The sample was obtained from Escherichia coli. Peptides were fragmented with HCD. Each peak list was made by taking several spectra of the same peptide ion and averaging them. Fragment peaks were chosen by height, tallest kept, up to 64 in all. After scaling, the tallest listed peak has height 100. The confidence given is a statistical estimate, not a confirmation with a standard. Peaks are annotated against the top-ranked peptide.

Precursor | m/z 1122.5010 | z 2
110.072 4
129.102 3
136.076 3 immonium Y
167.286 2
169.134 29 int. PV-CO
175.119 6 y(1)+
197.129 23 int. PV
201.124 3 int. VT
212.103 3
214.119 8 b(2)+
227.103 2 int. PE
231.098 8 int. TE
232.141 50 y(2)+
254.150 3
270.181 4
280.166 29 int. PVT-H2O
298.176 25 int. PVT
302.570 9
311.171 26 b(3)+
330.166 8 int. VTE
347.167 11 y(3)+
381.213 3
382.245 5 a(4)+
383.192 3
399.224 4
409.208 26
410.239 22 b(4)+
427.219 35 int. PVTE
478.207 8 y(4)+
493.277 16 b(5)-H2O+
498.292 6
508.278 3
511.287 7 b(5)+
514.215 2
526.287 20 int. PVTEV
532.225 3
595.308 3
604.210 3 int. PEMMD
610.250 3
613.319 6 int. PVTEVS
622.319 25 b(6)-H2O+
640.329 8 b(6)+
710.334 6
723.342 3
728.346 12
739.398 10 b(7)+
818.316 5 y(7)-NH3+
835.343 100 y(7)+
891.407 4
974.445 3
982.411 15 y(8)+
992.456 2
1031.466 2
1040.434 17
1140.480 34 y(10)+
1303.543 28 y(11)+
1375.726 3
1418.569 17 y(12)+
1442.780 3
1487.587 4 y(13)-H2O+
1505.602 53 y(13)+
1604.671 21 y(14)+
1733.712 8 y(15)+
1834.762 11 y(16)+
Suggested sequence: [Carbamyl]-GLPVTEVSDYTGFPEMMDGR - 99%
Molecular formula: C96H146N24O34S2 | Monoisotopic mass: 2242.9875 Da | Share of listed intensity explained: 83% | Protein: Bifunctional purine biosynthesis protein PurH (purH, P15639) | Location: 48-67 | Organism: Escherichia coli | Residues whose order the peaks leave open: G1-L2, T11-G12, P14-M16